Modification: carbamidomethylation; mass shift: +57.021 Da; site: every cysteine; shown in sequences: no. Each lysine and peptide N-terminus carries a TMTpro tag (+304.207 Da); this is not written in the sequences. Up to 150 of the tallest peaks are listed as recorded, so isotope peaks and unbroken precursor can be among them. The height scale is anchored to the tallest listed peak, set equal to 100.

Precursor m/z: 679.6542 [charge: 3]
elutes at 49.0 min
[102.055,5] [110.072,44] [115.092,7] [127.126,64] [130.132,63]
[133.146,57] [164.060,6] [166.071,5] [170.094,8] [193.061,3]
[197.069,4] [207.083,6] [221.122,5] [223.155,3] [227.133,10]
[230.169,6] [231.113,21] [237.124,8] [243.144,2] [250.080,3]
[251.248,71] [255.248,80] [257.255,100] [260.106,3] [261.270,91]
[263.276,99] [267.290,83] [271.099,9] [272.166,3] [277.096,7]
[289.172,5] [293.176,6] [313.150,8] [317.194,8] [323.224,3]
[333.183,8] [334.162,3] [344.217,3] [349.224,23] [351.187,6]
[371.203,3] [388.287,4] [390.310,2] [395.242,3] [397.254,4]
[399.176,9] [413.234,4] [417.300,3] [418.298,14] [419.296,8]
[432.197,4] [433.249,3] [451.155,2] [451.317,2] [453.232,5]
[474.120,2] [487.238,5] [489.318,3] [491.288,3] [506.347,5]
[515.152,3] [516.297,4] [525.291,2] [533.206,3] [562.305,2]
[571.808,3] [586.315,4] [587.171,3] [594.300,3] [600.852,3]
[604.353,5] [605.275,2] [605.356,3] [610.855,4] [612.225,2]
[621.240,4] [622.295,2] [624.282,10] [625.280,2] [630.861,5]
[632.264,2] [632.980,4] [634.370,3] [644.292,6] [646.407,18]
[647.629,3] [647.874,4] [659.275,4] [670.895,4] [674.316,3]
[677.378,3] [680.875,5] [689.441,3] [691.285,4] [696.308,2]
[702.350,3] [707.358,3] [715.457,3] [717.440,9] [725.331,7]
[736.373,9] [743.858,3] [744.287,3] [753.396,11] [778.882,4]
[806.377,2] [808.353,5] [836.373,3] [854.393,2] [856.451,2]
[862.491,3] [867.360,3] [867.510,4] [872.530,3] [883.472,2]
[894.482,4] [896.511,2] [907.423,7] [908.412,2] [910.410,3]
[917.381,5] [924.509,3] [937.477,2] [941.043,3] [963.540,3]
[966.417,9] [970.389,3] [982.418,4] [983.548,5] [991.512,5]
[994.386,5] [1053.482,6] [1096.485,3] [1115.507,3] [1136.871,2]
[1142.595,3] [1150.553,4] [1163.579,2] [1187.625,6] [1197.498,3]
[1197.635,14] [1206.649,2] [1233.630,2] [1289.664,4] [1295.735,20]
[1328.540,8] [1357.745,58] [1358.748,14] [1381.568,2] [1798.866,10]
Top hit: LVEACNEQTHNM[+15.9949]DR
Confidence in the match: 0.90
Elemental formula: C75[13C]7H134N24[15N]2O30S2 | Explained intensity: 21% | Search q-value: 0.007 | Residues whose order the peaks leave open: V2-E3, C5-N6, Q8-H10, N11-R14
What each peak is: 917.381 y7, 418.298 b1, 646.407 b3, 717.440 b4, 991.512 b6, 743.858 b10(2+), 533.206 y4-H2O, 624.282 y5-CH4SO, 725.331 y6-CH4SO, 689.441 a4, 102.055 immonium E, 110.072 immonium H, 127.126 reporter ion, 130.132 reporter ion, 133.146 reporter ion, 625.280 y5-CH4SO M+1

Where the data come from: The sample analysed here came from Cricetulus griseus. The peptides come from proteins digested with trypsin. Instrument: timsTOF Pro.